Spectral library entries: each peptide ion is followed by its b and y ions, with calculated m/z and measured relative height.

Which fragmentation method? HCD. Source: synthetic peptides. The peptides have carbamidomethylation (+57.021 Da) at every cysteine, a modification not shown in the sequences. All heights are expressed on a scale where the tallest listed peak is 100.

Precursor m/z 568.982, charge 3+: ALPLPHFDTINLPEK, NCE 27
147.113 [2] [y1]
185.128 [15] [b2]
373.208 [10] [y3]
486.292 [2] [y4]
600.335 [7] [y5]
607.314 [7] [y10++]
655.841 [100] [y11++]
712.383 [7] [y12++]
713.419 [2] [y6]
760.909 [84] [y13++]
814.467 [4] [y7]
929.494 [4] [y8]
1076.562 [7] [y9]
1213.621 [1] [y10]
1310.674 [5] [y11]

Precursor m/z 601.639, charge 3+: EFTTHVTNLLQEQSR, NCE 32
175.119 [4] [y1]
262.151 [5] [y2]
324.159 [1] [y5++]
390.210 [11] [y3]
465.719 [2] [b8++]
519.252 [32] [y4]
522.261 [4] [b9++]
616.273 [4] [b5]
647.311 [100] [y5]
662.852 [2] [y11++]
715.341 [6] [b6]
760.395 [28] [y6]
763.900 [2] [y13++]
816.389 [3] [b7]
873.479 [3] [y7]
930.432 [19] [b8]
987.522 [2] [y8]
1043.516 [23] [b9]
1088.569 [5] [y9]
1156.600 [3] [b10]

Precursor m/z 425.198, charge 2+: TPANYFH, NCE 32
156.077 [100] [y1]
199.108 [12] [b2]
270.145 [4] [b3]
303.145 [36] [y2]
374.674 [63] [y6++]
384.188 [3] [b4]
466.208 [14] [y3]
547.251 [2] [b5]
580.251 [25] [y4]
651.289 [57] [y5]
748.341 [9] [y6]

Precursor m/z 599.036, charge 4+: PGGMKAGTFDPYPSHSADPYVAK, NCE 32
147.113 [24] [y1]
155.081 [12] [b2]
212.103 [10] [b3]
218.150 [43] [y2]
300.152 [2] [b7++]
317.218 [13] [y3]
343.143 [9] [b4]
350.676 [3] [b8++]
424.210 [3] [b9++]
471.238 [9] [b5]
477.902 [9] [y13+++]
480.282 [2] [y4]
481.724 [63] [b10++]
494.248 [28] [y9++]
515.238 [2] [b15+++]
516.244 [2] [y14+++]
530.250 [13] [b11++]
537.764 [7] [y10++]
542.276 [5] [b6]
544.249 [6] [b16+++]
577.334 [100] [y5]
586.291 [85] [y11++]
606.270 [18] [b18+++]
611.782 [8] [b12++]
638.621 [2] [b19+++]
660.308 [1] [b13++]
667.822 [13] [y12++]
684.334 [3] [y19+++]
692.361 [6] [y6]
700.345 [9] [b8]
703.824 [4] [b14++]
716.349 [51] [y13++]
763.398 [13] [y7]
766.028 [9] [y22+++]
773.862 [7] [y14++]
847.413 [13] [b9]
850.430 [35] [y8]
897.920 [1] [y16++]
908.902 [19] [b18++]
926.431 [7] [y17++]
957.428 [5] [b19++]
961.950 [5] [y18++]
962.440 [31] [b10]
987.489 [9] [y9]
1038.960 [7] [b20++]
1059.493 [2] [b11]
1074.521 [7] [y10]
1171.574 [22] [y11]
1222.556 [5] [b12]

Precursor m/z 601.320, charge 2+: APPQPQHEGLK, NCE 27
147.113 [4] [y1]
169.097 [42] [b2]
266.150 [2] [b3]
317.218 [4] [y3]
394.208 [20] [b4]
446.261 [2] [y4]
468.749 [2] [y8++]
517.275 [42] [y9++]
565.801 [91] [y10++]
583.320 [5] [y5]
756.379 [2] [b7]
808.431 [54] [y7]
936.490 [5] [y8]
1033.542 [100] [y9]
1055.527 [4] [b10]

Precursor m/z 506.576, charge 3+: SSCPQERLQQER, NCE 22
175.071 [6] [b2]
335.102 [4] [b3]
415.236 [1] [y6++]
479.757 [2] [y7++]
543.786 [2] [y8++]
592.313 [100] [y9++]
672.328 [34] [y10++]
715.844 [3] [y11++]

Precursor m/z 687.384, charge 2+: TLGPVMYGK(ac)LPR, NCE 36
175.119 [6] [y1]
215.139 [15] [b2]
272.172 [18] [y2]
385.256 [8] [y3]
551.807 [4] [y9++]
555.361 [5] [y4]
612.383 [52] [y5]
775.446 [83] [y6]
906.487 [100] [y7]
1005.555 [26] [y8]
1102.597 [20] [b10]
1159.629 [57] [y10]

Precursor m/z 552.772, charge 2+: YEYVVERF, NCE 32
166.086 [10] [y1]
293.113 [44] [b2]
322.187 [7] [y2]
451.230 [10] [y3]
456.177 [8] [b3]
550.298 [41] [y4]
649.367 [40] [y5]
812.430 [100] [y6]
941.473 [21] [y7]

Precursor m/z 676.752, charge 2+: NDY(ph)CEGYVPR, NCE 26
175.119 [12] [y1]
230.077 [19] [b2]
272.172 [100] [y2]
371.240 [41] [y3]
473.107 [18] [b3]
534.303 [10] [y4]
591.325 [42] [y5]
720.367 [23] [y6]
762.180 [4] [b5]
880.398 [37] [y7]
982.265 [4] [b7]
1081.333 [9] [b8]
1123.428 [26] [y8]